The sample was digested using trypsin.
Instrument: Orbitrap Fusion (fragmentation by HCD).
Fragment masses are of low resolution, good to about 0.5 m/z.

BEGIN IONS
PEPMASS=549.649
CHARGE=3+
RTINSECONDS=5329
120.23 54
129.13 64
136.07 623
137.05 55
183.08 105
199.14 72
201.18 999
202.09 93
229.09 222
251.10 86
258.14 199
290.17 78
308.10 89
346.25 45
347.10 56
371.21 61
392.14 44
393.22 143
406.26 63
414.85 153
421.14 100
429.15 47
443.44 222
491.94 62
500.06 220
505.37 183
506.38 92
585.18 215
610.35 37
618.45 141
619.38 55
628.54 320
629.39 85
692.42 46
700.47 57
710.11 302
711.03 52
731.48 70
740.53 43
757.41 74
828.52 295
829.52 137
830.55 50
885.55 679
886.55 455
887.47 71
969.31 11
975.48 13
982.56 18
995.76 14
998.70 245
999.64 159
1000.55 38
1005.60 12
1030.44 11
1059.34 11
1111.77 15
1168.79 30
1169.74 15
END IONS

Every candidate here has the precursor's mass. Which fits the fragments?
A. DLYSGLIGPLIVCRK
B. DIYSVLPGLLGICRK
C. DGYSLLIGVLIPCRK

Choice A, DLYSGLIGPLIVCRK. Ion types: b and y; matched: 17 for A, 7 for B and 8 for C.

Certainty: almost certain
Labelled peaks: 129.13 (y1-H2O), 136.07 (Y immonium), 201.18 (a2), 229.09 (b2), 392.14 (b3), 406.26 (y3), 414.85 (y7++), 443.44 (y8++), 500.06 (y9++), 505.37 (y4), 585.18 (y11++), 618.45 (y5), 628.54 (y12++), 710.11 (y13++), 731.48 (y6), 828.52 (y7), 829.52 (y7 13C), 885.55 (y8), 886.55 (y8 13C), 998.70 (y9), 999.64 (y9 13C), 1111.77 (y10), 1168.79 (y11), 1169.74 (y11 13C)